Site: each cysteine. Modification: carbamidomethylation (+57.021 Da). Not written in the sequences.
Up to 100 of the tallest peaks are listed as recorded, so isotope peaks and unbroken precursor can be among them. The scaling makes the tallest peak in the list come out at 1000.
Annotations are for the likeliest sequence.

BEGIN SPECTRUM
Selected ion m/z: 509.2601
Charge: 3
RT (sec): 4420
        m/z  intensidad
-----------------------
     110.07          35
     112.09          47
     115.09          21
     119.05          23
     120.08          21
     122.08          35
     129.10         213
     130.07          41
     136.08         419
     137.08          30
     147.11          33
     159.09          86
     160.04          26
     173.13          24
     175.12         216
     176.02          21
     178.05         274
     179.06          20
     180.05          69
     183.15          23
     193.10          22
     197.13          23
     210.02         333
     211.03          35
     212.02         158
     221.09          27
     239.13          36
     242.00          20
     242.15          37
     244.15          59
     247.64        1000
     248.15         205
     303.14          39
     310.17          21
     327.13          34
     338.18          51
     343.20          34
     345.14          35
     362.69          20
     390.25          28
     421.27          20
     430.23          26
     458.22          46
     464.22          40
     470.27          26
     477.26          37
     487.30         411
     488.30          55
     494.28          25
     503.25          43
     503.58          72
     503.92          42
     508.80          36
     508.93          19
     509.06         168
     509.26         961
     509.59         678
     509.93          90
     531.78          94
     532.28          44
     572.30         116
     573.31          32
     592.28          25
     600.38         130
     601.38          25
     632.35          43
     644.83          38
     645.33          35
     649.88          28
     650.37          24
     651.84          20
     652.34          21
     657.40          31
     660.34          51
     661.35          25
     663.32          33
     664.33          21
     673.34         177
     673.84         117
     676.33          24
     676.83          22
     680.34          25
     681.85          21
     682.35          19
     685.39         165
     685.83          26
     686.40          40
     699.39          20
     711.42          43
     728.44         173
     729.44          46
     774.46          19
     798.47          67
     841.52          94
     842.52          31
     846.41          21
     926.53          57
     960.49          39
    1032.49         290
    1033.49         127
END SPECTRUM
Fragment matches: 247.64 [y3 2+] | 509.26 [precursor 3+] | 509.59 [precursor 3+ iso1] | 136.08 [imm(Y)] | 1032.49 [b9] | 175.12 [y1] | 248.15 [y3 2+ iso1] | 673.34 [y11-NH3 2+] | 1033.49 [b9 iso1] | 673.84 [y11-NH3 2+ iso1] | 531.78 [y8 2+] | 509.93 [precursor 3+ iso2] | 159.09 [imm(W)] | 503.58 [precursor-NH3 3+] | 660.34 [b6] | 112.09 [imm(R-NH3)] | 532.28 [y8 2+ iso1] | 503.25 [precursor-H2O 3+] | 632.35 [a6] | 503.92 [precursor-NH3 3+ iso1] | 464.22 [b4] | 644.83 [y10-NH3 2+] | 477.26 [y3-NH3] | 239.13 [y3-NH3 2+] | 645.33 [y10-NH3 2+ iso1] | 663.32 [y5-NH3] | 137.08 [imm(Y) iso1] | 221.09 [b2] | 661.35 [b6 iso1] | 680.34 [y5] | 494.28 [y3] | 592.28 [y4-NH3] | 676.33 [b11 2+] | 197.13 [internal PV] | 676.83 [b11 2+ iso1] | 193.10 [a2] | 664.33 [y5-NH3 iso1] | 681.85 [y11 2+] | 682.35 [y11 2+ iso1]
Best candidate: YGSRPVWADYRR
ID confidence: 99%
Elemental formula: C69H100N22O18 | Precursor error: -0.1 ppm | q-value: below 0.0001 | Neutral mass: 1524.758 Da | Stretches of unproven order: S3-R4, P5-V6, A8-D9, Y10-R11

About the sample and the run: The study covers Homo sapiens and Mus musculus. Cleaved with trypsin. MS used: Q Exactive.